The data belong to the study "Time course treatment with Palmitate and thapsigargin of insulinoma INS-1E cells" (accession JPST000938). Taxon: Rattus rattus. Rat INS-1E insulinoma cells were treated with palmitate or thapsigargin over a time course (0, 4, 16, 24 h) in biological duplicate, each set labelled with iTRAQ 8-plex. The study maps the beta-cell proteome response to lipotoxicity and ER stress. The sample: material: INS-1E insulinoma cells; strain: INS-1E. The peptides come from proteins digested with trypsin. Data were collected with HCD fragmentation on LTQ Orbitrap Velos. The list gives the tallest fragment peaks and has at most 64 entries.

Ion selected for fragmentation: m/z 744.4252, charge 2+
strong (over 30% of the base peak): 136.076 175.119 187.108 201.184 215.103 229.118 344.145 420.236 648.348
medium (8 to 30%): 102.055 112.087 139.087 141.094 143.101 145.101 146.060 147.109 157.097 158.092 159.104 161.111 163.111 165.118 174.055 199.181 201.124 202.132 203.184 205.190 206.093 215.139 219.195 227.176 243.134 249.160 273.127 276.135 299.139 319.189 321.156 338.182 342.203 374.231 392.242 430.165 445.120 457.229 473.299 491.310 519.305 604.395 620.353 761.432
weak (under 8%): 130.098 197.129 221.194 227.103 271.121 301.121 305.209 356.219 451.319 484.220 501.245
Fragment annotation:
175.119: y1
338.182: y2
501.245: y3
420.236: b1
519.305: b2
648.348: b3
761.432: b4
158.092: y1-NH3
321.156: y2-NH3
484.220: y3-NH3
392.242: a1
491.310: a2
620.353: a3
342.203: internal VEL
356.219: internal ELL
102.055: E immonium
112.087: R-NH3 immonium
136.076: Y immonium
305.209: tag ion
Putative peptide: [iTRAQ8plex]-DVELLIYYR (prob. 99%)
Elemental formula: C63[13C]7H110N15[15N]O19
Calculated monoisotopic mass: 1486.8338 Da
Matched intensity: 39%
Bond coverage: 7 of 8
Measured neutral mass: 1486.836 Da